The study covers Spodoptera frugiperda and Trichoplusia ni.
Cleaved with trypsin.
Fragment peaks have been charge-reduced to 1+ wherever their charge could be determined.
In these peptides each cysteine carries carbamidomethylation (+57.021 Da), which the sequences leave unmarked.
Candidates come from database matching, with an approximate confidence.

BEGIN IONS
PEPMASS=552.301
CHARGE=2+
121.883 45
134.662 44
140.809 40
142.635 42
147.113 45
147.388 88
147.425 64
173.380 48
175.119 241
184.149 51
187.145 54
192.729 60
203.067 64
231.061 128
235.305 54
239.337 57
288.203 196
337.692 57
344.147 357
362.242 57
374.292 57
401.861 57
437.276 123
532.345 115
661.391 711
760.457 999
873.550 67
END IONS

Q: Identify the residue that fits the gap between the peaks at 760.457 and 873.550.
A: Observed difference: 113.093. Matching residue: leucine or isoleucine (L/I). Residue mass: 113.084.

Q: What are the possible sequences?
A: DDIVEVASKK
Conf.: 0.99

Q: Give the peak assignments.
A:
147.113 → y1
362.242 → y3
532.345 → y5
661.391 → y6
760.457 → y7
873.550 → y8
437.276 → y8(2+)
231.061 → b2
344.147 → b3
203.067 → a2

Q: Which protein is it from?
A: Ankyrin repeat domain-containing protein 49 (LOC113496304, A0A7E5VSE3, Trichoplusia ni), residues 179 to 188.

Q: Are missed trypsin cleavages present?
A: 1; cleavage was missed after K9.